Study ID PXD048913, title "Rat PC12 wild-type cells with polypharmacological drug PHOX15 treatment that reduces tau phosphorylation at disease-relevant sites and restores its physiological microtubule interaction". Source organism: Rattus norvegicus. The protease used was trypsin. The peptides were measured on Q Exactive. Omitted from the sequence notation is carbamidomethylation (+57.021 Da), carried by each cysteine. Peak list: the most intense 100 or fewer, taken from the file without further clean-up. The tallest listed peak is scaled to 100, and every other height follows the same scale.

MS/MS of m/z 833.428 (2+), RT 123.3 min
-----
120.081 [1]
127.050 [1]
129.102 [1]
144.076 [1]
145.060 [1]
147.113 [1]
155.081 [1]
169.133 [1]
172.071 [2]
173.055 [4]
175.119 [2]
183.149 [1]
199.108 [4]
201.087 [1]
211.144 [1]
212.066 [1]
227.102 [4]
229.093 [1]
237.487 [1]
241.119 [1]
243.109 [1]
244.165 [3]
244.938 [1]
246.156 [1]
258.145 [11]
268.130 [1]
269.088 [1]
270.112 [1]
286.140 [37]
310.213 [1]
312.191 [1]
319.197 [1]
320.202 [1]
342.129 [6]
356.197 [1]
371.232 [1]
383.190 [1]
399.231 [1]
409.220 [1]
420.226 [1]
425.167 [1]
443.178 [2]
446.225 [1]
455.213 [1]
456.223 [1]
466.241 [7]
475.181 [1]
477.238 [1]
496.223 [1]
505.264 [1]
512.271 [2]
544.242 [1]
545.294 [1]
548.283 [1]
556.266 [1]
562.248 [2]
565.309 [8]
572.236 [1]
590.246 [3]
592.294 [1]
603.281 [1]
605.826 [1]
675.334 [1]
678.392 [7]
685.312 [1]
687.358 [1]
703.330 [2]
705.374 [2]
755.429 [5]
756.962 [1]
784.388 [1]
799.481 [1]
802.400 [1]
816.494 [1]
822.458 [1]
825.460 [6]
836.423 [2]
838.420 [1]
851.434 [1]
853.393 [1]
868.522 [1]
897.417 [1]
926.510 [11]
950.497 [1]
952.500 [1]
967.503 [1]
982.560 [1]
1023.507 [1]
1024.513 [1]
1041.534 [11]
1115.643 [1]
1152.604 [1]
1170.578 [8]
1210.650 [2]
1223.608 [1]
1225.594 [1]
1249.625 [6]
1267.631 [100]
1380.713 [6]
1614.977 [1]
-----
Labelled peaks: y1+ 175.119, y2+ 246.156, y3+ 409.220, y4+ 466.241, y5+ 565.309, y6+ 678.392, y7+ 825.460, y8+ 926.510, y9+ 1041.534, y10+ 1170.578, y11+ 1267.631, y12+ 1380.713, b2+ 173.055, b3+ 286.140, y5-NH3+ 548.283, y9-NH3+ 1024.513, y9-H2O++ 512.271, y11-H2O+ 1249.625, b3-H2O+ 268.130, a2+ 145.060, a3+ 258.145, int(LP-CO) 183.149, int(PE-CO) 199.108, int(LP) 211.144, int(PE) 227.102, int(PED) 342.129, int(PEDT) 443.178, int(LPED) 455.213, int(PEDTF) 590.246, int(PEDTFI) 703.330, immonium F 120.081
Likeliest peptide: DGLLPEDTFIVGYAR
Match probability: 99%
Modifications: none | Molecular formula: C76H116N18O24 | Monoisotopic mass: 1664.8410 Da | Explained intensity: 84% | Bond coverage: 13 of 14 | From protein: Glucose-6-phosphate 1-dehydrogenase (G6pdx, P05370) | Position in protein: 58-72
Further peaks fit a co-eluting peptide: AEGSDVANAVLDGADCIMLSGETAK/3 at m/z 832.05, with y1+ 147.113, b2+ 201.087, y3+ 319.197, y5+ 505.264, y6+ 592.294, y7+ 705.374, y8+ 836.423